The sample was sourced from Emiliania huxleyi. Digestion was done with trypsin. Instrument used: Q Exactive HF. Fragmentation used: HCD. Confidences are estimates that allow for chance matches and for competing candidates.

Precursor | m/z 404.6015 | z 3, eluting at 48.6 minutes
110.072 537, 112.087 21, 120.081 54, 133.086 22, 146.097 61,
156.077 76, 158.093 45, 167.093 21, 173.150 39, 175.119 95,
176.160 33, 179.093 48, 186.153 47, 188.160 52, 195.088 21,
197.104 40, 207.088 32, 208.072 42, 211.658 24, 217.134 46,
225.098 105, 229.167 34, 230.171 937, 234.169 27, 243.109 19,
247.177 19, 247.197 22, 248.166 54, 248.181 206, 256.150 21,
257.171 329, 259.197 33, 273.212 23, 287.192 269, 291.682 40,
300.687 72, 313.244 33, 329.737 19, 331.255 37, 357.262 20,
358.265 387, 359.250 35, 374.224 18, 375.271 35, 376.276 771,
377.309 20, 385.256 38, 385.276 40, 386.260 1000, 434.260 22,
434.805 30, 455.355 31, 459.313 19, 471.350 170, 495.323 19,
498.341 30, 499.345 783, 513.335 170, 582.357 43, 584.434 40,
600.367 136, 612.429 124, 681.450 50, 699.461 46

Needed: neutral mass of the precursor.
By the relation M = (m/z − 1.00728) × 3, M is 1210.783 Da.

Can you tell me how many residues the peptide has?
Residue count: 7.

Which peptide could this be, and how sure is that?
(+229.16)-GVLISHK(+229.16) (firm, 98%)

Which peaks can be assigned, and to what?
376.276  y1
513.335  y2
257.171  y2(2+)
600.367  y3
300.687  y3(2+)
287.192  b1
386.260  b2
499.345  b3
612.429  b4
699.461  b5
359.250  y1-17
495.323  y2-18
582.357  y3-18
291.682  y3-18(2+)
681.450  b5-18
259.197  a1
358.265  a2
471.350  a3
584.434  a4
197.104  internal-SH-28
207.088  internal-SH-18
225.098  internal-SH
110.072  imm(H)
230.171  whole tag